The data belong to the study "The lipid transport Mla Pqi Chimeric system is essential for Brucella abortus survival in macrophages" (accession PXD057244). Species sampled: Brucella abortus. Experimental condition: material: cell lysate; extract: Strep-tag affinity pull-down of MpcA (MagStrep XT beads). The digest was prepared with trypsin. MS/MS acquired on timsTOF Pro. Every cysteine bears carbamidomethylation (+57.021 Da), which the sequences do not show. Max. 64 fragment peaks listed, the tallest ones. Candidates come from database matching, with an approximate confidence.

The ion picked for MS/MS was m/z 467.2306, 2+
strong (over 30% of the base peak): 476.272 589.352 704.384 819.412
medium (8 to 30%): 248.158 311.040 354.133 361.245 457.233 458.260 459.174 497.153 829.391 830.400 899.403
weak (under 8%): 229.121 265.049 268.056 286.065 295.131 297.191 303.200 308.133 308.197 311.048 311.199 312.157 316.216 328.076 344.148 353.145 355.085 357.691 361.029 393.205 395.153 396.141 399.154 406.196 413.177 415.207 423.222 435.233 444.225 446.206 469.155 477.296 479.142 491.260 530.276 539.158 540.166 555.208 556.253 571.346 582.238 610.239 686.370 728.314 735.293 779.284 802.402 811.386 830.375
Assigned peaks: 248.158 [y2 +TK], 361.245 [y3 +L], 476.272 [y4 +D], 589.352 [y5 +I], 704.384 [y6 +D], 819.412 [y7 +D], 458.260 [y4-18], 571.346 [y5-18], 686.370 [y6-18], 328.076 [b3-17], 555.208 [b5-18], 344.148 [DDI internal], 457.233 [DIDL internal], 459.174 [DDID internal]
Peptide: NDDIDLTK (99%)
Modifications: none
Formula: C38H64N10O17
Cleavages seen: 6 of 7
Protein: Outer membrane protein assembly factor BamD (comL, Q57C87)
Protein positions: 32-39
Observed mass: 932.447 Da